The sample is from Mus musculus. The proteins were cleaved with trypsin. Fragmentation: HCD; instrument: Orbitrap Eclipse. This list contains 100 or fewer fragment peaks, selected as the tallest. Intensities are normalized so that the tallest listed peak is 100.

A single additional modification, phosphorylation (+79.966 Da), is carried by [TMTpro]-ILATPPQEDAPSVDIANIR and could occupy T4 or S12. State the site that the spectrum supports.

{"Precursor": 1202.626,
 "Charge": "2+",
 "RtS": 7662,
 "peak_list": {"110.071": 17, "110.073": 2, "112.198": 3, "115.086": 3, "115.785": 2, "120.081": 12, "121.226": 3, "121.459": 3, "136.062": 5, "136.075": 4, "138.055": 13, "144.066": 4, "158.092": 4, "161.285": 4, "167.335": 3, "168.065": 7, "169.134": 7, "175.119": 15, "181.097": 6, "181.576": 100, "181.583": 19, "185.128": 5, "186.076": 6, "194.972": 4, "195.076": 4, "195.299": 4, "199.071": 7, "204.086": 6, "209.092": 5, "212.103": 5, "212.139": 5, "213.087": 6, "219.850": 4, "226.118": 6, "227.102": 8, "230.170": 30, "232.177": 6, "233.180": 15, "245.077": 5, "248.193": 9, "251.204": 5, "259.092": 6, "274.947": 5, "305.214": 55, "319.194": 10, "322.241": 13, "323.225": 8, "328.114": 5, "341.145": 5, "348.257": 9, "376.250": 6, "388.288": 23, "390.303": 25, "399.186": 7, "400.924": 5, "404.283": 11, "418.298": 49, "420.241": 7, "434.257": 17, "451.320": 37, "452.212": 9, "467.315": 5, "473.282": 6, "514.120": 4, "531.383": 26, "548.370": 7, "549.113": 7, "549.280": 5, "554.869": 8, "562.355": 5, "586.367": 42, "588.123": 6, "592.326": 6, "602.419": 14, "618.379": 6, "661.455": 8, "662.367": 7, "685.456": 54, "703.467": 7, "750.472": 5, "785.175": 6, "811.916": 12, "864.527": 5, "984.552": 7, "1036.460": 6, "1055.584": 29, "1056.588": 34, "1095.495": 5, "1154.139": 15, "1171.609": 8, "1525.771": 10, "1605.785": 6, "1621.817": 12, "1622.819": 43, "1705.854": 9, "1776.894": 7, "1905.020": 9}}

The modified site is T4, giving [TMTpro]-ILAT[Phospho]PPQEDAPSVDIANIR. Modification at T4 explains y(9) at 984.552, y(10) at 1055.584 and y(15) at 1621.817; modification at S12 does not.

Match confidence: 99%
Ions assigned:
- y(1)-NH3, 158.092
- y(1), 175.119
- tag ion, 305.214
- a(1), 390.303
- internal PSVD, 399.186
- b(1), 418.298
- internal PPQE, 452.212
- y(4), 473.282
- b(2), 531.383
- y(5), 586.367
- b(3), 602.419
- b(4)-H3PO4, 685.456
- y(9), 984.552
- y(10), 1055.584
- y(10) M+1, 1056.588
- y(15), 1621.817
- b(16)-H3PO4, 1905.020